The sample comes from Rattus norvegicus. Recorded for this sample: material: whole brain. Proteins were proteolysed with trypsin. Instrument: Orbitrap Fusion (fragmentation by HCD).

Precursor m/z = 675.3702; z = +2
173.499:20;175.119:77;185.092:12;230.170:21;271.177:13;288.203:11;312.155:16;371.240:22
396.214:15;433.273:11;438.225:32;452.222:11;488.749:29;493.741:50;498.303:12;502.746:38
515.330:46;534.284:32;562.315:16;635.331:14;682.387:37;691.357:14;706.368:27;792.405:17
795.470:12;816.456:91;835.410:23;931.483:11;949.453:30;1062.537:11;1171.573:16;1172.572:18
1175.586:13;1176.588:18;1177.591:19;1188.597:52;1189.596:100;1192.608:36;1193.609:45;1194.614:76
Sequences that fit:
- [+304.2071]-NDTAENLLR | 99%
Modified residues: a TMTpro tag on the N-terminus | Calculated monoisotopic mass: 1348.7271 Da | Cleavages seen: 8 of 8 | From protein: Inositol-3-phosphate synthase 1 (Isyna1, Q6AYK3) | Location: 242-250 | Taxon: Rattus norvegicus | Precursor neutral mass: 1348.726 Da | Order not fixed by the main ion series: none
Matched peaks:
173.499:20 [?];175.119:77 [y1];185.092:12 [?];230.170:21 [?];271.177:13 [y2-NH3];288.203:11 [y2];312.155:16 [?];371.240:22 [?]
396.214:15 [?];433.273:11 [?];438.225:32 [?];452.222:11 [?];488.749:29 [?];493.741:50 [?];498.303:12 [y4-NH3];502.746:38 [?]
515.330:46 [y4];534.284:32 [b2];562.315:16 [?];635.331:14 [b3];682.387:37 [?];691.357:14 [?];706.368:27 [b4];792.405:17 [?]
795.470:12 [?];816.456:91 [y7];835.410:23 [b5];931.483:11 [y8];949.453:30 [b6];1062.537:11 [b7];1171.573:16 [?];1172.572:18 [?]
1175.586:13 [?];1176.588:18 [?];1177.591:19 [?];1188.597:52 [?];1189.596:100 [?];1192.608:36 [?];1193.609:45 [?];1194.614:76 [?]